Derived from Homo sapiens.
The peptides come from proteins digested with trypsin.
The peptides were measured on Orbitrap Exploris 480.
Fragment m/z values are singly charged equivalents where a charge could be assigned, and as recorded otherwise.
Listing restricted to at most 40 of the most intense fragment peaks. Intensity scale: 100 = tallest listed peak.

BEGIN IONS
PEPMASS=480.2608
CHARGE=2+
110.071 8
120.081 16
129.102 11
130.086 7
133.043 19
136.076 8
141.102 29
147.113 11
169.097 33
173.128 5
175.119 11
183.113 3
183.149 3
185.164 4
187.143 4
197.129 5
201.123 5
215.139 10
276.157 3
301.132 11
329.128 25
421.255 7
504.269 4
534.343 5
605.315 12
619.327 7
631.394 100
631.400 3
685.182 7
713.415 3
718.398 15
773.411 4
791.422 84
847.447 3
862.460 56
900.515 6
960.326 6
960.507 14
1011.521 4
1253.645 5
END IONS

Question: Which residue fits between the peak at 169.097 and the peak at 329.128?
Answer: The residue mass of cysteine (C) with carbamidomethylation is 160.031, which matches the gap of 160.031.

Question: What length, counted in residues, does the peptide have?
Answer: The peptide is 8 residues long.

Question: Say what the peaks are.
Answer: 120.08 -> immonium F, 133.04 -> immonium C(cam), 141.10 -> a2, 169.10 -> b2, 175.12 -> y1, 301.13 -> a3, 329.13 -> b3, 421.26 -> y3, 534.34 -> y4, 631.39 -> y5, 791.42 -> y6, 862.46 -> y7

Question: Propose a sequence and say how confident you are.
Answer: PAC[Carbamidomethyl]PLFVR
Reliability: 99%

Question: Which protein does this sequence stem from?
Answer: Transmembrane protein 33 (TMEM33, P57088), residues 222 to 229.